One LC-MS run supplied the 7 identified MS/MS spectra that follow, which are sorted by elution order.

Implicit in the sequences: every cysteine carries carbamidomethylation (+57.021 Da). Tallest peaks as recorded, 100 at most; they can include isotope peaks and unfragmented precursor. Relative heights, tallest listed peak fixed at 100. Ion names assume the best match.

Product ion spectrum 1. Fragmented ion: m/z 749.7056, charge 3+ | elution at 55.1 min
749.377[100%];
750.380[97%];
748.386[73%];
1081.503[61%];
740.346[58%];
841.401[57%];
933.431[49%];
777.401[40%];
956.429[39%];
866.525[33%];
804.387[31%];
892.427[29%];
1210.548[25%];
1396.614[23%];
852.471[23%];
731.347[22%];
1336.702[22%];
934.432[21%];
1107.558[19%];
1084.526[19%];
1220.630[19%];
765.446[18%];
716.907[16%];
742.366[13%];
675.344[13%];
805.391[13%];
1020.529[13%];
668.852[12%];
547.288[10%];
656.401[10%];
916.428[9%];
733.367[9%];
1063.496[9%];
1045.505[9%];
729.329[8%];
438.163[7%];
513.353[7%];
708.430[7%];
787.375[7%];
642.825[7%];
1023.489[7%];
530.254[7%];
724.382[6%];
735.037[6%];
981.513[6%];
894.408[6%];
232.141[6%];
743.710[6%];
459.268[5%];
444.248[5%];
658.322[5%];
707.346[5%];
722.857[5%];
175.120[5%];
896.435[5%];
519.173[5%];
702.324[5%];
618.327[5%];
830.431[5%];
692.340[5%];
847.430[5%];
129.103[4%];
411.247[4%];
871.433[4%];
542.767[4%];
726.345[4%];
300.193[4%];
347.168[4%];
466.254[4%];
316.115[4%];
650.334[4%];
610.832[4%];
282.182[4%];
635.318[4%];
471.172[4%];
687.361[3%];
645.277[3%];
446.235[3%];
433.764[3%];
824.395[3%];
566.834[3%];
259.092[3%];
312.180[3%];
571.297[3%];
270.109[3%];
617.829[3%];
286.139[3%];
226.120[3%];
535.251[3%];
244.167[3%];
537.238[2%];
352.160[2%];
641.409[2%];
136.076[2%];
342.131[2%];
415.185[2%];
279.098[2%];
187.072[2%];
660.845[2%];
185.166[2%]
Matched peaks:
513.353,y4
641.409,y5
866.525,y7
433.764,y7++
1336.702,y11
668.852,y11++
733.367,y12++
847.430,y14++
129.103,y1-H2O
438.163,b5-NH3
537.238,b6-NH3
635.318,b7-H2O
743.710,precursor-H2O+++
Sequence: QGPGDVVEEPDEEPQQPLRK (0.90)
Probably co-isolated: IVSLKDPVDAM[Oxidation]HR [z=2] - y1 175.120, b3 300.193, y2 312.180, y4 530.254, y5 645.277, b6 656.401, y7 841.401, y8 956.429, y9 1084.526

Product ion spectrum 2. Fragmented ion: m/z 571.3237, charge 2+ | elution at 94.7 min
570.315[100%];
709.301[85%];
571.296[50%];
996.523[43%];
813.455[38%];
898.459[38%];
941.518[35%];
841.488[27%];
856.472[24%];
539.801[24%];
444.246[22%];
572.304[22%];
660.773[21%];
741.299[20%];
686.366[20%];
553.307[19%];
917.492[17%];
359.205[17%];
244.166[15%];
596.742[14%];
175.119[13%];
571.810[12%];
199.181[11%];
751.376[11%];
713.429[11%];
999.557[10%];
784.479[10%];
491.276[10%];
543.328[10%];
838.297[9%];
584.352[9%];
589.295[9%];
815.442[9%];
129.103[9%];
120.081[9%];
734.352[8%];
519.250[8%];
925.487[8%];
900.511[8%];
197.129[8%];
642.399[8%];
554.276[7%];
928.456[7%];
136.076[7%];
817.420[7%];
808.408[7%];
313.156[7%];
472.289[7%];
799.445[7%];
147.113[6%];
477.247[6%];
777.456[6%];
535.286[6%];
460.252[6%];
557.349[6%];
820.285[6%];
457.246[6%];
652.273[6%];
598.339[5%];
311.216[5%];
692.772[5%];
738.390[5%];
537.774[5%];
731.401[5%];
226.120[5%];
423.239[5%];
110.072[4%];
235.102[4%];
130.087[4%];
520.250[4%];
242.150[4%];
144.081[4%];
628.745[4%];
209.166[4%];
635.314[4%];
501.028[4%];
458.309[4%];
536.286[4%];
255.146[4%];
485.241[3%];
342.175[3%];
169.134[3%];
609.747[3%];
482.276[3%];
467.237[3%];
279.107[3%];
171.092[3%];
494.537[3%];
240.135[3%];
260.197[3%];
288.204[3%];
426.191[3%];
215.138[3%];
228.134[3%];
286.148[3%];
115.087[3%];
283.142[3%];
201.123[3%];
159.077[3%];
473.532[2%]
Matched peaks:
147.113,y1
244.166,y2
543.328,y4
642.399,y5
713.429,y6
784.479,y7
841.488,y8
999.557,y10
129.103,y1-H2O
130.087,y1-NH3
491.276,y10-H2O++
283.142,b4-H2O
115.087,a2
Sequence: AAGTGAAVWLPK (0.90)

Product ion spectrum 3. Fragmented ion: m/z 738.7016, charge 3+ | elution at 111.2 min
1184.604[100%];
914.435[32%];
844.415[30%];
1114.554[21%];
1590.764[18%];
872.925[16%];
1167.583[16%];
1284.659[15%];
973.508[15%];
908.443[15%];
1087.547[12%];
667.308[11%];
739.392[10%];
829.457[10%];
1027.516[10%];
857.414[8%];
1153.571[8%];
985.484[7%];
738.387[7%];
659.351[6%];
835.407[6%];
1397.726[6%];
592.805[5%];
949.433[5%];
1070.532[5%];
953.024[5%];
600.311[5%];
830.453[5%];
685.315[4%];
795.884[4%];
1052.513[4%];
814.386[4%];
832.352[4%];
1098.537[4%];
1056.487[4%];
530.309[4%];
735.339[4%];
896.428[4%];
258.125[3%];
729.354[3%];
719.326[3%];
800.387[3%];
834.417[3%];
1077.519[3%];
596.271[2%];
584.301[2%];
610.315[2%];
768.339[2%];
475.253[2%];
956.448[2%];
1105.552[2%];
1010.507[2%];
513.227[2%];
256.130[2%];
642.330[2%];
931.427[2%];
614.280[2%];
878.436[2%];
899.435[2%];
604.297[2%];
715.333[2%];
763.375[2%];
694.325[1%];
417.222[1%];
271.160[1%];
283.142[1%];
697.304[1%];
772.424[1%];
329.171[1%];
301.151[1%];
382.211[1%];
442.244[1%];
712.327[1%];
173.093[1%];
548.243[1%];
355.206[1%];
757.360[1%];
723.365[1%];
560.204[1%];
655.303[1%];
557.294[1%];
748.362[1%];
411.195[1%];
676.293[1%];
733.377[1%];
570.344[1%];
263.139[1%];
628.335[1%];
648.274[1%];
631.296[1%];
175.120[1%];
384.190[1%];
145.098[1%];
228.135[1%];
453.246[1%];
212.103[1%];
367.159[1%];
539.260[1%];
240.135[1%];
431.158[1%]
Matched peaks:
175.120,y1
417.222,y3
530.309,y4
659.351,y5
772.424,y6
829.457,y7
973.508,y9
1087.547,y10
1184.604,y11
592.805,y11++
642.330,y12++
256.130,b3
384.190,b4
513.227,b5
614.280,b6
685.315,b7
832.352,b8
931.427,b9
1070.532,y10-NH3
1167.583,y11-NH3
584.301,y11-NH3++
367.159,b4-NH3
596.271,b6-H2O
667.308,b7-H2O
228.135,a3
145.098,internal-TA-CO
173.093,internal-TA
212.103,internal-PN
830.453,y7 iso1
Sequence: [Acetyl]-AAAQETAM[Oxidation]VVPNGSGLELQNR (0.99)
Probably co-isolated: VIDTQAGELGLSLGGAEGTSHAK [z=3] - y3 355.206, y4 442.244, b5 557.294, y6 600.311, b6 628.335, y7 729.354, y8 800.387, y9 857.414, y10 914.435, y11 1027.516, y12 1114.554, y14 1284.659

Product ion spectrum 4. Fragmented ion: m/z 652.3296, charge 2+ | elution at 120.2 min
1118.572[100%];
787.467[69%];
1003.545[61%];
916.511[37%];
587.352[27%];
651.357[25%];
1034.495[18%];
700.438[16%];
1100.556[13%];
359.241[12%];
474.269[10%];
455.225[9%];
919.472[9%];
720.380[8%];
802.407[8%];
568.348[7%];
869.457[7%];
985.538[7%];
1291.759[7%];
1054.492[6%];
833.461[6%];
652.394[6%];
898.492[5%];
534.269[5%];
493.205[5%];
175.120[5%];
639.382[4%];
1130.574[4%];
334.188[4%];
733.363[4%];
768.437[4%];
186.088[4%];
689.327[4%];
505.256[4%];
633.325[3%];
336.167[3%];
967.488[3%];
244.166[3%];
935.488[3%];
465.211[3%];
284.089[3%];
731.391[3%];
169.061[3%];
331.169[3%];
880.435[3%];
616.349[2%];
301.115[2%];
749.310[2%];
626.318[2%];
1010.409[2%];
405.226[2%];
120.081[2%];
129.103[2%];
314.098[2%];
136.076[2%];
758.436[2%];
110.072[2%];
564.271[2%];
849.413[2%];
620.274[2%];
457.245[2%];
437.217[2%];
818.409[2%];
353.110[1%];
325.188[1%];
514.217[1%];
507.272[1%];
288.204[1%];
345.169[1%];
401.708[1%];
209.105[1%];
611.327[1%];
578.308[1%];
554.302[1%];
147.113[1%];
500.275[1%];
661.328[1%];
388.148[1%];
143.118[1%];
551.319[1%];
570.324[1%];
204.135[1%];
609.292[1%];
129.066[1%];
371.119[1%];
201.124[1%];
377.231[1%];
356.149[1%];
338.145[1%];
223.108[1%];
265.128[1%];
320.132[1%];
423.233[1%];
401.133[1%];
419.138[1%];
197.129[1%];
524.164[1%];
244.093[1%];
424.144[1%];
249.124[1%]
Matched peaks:
175.120,y1
288.204,y2
359.241,y3
474.269,y4
587.352,y5
700.438,y6
787.467,y7
916.511,y8
1003.545,y9
1118.572,y10
186.088,b2
301.115,b3
388.148,b4
457.245,y4-NH3
570.324,y5-NH3
985.538,y9-H2O
1100.556,y10-H2O
169.061,b2-NH3
284.089,b3-NH3
371.119,b4-NH3
201.124,internal-SI
244.093,internal-QD
Sequence: GQDSESIIDALR (0.99)
Probably co-isolated: VQAHAAAALINFTEDCPK [z=3] - y1 147.113, y2 244.166, b5 507.272, b6 578.308, b8 720.380, b9 833.461

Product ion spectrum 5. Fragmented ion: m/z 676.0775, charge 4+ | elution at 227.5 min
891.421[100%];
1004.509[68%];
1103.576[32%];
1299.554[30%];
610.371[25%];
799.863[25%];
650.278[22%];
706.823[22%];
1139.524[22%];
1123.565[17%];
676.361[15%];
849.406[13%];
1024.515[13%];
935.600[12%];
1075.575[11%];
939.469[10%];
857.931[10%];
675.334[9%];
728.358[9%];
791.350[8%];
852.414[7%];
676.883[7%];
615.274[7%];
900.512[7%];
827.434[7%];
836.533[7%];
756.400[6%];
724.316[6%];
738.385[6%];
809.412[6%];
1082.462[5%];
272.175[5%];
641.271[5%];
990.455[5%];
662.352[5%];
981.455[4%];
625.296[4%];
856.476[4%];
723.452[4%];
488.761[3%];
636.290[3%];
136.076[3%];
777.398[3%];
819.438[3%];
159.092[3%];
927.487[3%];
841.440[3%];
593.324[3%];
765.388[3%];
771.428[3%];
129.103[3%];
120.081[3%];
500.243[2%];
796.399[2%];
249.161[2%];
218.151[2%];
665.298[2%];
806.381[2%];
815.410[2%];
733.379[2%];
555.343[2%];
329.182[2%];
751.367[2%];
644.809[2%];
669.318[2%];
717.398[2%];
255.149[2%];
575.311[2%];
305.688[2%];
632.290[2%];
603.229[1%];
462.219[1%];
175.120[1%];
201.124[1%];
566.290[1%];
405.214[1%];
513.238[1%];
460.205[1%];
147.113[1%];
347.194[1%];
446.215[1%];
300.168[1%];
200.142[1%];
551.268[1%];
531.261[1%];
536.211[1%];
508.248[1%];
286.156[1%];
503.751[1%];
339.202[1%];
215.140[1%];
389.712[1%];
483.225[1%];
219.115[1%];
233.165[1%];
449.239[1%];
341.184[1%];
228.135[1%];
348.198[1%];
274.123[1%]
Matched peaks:
147.113,y1
218.151,y2
347.194,y3
462.219,y4
724.316,y6
852.414,y7
981.455,y8
1139.524,y10
1299.554,y11
650.278,y11++
706.823,y12++
799.863,y13++
849.406,y14++
891.421,b7
446.215,b7++
1004.509,b8
1103.576,b9
129.103,y1-H2O
200.142,y2-H2O
201.124,y2-NH3
329.182,y3-H2O
641.271,y11-H2O++
791.350,y13-NH3++
531.261,b4-NH3
249.161,a2
1075.575,a9
274.123,internal-LC
286.156,internal-VW
460.205,internal-WLC
120.081,immonium F
136.076,immonium Y
159.092,immonium W
Sequence: YIDRDLDLVWLCGTEKDFDEAK (0.99)

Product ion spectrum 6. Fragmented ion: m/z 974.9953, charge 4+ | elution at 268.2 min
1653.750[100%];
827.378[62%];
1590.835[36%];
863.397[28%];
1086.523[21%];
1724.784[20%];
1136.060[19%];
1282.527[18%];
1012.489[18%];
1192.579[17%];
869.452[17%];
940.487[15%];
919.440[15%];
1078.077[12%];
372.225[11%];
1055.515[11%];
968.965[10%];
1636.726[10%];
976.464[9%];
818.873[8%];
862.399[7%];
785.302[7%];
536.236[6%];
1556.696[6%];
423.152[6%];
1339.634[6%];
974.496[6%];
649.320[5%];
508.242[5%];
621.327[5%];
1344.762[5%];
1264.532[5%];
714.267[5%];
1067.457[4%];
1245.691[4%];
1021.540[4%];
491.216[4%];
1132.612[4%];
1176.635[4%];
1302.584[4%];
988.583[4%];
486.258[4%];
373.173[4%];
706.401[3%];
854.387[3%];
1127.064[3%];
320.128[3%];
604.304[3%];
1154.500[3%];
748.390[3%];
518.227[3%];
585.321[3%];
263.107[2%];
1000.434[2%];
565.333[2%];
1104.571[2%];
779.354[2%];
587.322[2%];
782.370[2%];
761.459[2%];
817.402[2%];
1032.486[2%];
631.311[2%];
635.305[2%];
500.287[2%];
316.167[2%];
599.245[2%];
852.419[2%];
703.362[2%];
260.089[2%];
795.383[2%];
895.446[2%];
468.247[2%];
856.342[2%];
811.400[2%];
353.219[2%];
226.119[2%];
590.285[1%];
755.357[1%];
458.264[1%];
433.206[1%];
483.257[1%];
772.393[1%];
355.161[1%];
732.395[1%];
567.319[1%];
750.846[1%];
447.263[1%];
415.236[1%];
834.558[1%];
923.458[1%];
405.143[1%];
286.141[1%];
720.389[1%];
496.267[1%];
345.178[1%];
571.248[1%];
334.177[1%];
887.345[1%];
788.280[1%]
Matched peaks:
263.107,y2
320.128,y3
433.206,y4
496.267,b5
706.401,b7
1132.612,b11
1245.691,b12
1344.762,b13
1590.835,b15
1021.540,b19++
1078.077,b20++
1724.784,y16-H2O
Sequence: RGPANPLPDTIIVMDPKPEIPVVQPEEMDEGVLGPM[Oxidation] (0.85)
Probably co-isolated: YSGDLIVFSVLAPGCFHDAPNASQPQK [z=3] - y3 372.225, b4 423.152, b5 536.236, b6 649.320, b7 748.390, y7 772.393, y8 869.452, y9 940.487, y10 1055.515, y11 1192.579, y12 1339.634, y14 1556.696, y15 1653.750

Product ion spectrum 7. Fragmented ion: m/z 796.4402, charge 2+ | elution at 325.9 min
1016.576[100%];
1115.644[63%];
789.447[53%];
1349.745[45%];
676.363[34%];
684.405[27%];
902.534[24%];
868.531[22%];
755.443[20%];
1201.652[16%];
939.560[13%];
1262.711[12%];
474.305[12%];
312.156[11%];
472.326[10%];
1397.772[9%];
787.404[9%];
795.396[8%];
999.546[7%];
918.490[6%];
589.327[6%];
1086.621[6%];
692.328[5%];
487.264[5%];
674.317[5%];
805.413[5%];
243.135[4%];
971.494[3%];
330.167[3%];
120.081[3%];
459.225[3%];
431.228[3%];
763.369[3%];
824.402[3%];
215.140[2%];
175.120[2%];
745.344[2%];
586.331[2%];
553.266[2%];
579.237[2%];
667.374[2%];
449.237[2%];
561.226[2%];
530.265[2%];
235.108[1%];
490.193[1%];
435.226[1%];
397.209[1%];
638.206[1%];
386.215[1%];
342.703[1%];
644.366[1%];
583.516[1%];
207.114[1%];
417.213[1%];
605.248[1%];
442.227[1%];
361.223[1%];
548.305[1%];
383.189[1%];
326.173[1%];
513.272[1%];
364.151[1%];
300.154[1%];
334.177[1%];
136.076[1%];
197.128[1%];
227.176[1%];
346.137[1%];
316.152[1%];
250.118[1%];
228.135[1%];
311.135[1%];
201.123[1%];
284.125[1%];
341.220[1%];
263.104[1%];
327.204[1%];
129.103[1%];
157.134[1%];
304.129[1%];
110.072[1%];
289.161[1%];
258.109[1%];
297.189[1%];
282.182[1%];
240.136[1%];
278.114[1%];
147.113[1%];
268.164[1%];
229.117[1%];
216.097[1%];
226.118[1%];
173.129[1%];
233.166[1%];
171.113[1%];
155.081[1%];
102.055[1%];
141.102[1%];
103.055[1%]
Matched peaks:
175.120,y1
361.223,y3
474.305,y4
589.327,y5
676.363,y6
789.447,y7
902.534,y8
1016.576,y9
1115.644,y10
1262.711,y11
1349.745,y12
243.135,b2
330.167,b3
999.546,y9-NH3
312.156,b3-H2O
459.225,b4-H2O
215.140,a2
173.129,internal-LS-CO
201.123,internal-LS
207.114,internal-SF-CO
228.135,internal-NL
229.117,internal-DL
235.108,internal-SF
316.152,internal-LSD
327.204,internal-VNL
334.177,internal-SFV
341.220,internal-NLL
364.151,internal-ESF
102.055,immonium E
120.081,immonium F
Sequence: LESFVNLLSDLSVR (0.99)
Probably co-isolated: IISYADAALAPVDFALAPDLAIR [z=3] - b2 227.176, y4 472.326, b5 548.305, y6 684.405, y7 755.443, b8 805.413, y8 868.531, b9 918.490, y9 939.560, y11 1201.652

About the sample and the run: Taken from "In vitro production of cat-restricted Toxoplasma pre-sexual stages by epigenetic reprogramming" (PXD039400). The study's record names Homo sapiens and Toxoplasma gondii RH. Experimental condition: strain: RH AP2XII-1 mAID / AP2XI-2 mAID; material: infected human foreskin fibroblast cells; genotype: AP2XII-1 and AP2XI-2 conditional double knockdown (auxin-inducible degron); treatment: indole-3-acetic acid (AP2 depletion); time: 48 h; medium: DMEM with 10% fetal bovine serum. The digesting enzyme was trypsin. MS instrument: Q Exactive HF.